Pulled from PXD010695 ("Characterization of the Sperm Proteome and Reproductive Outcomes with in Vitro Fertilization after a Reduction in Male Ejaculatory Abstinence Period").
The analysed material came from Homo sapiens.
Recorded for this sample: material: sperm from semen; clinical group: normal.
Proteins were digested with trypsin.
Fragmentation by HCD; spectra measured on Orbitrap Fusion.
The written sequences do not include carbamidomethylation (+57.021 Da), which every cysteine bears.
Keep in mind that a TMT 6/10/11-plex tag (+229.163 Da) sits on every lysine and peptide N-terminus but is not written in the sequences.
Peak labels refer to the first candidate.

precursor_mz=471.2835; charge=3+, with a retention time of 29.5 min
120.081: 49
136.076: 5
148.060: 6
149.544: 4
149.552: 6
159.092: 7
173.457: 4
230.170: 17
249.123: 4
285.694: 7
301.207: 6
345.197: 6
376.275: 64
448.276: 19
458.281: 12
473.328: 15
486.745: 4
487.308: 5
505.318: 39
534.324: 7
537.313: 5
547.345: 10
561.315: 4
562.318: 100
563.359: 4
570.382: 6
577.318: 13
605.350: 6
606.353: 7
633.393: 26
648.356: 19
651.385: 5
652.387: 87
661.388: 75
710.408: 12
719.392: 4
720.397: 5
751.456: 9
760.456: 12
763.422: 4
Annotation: y(1) +K = 376.275 | y(2) +E = 505.318 | y(3) +F = 652.387 | y(4) +V = 751.456 | b(1) +A = 301.207 | b(2) +F = 448.276 | b(3) +N = 562.318 | b(4) +V = 661.388 | b(5) +V = 760.456 | y(2)-H2O = 487.308 | a(3) = 534.324 | a(4) = 633.393 | imm(F) = 120.081 | whole tag = 230.170
Top hit: AFNVVFEK
Probability: 0.99
Molecular formula: C62[13C]8H108N12[15N]2O16
Calculated monoisotopic mass: 1410.8277 Da
Precursor mass error: +0.7 ppm
Matched intensity: 74%
Protein: Dynein axonemal heavy chain 17 (DNAH17, Q9UFH2)
Protein positions: 3681-3688
Species: Homo sapiens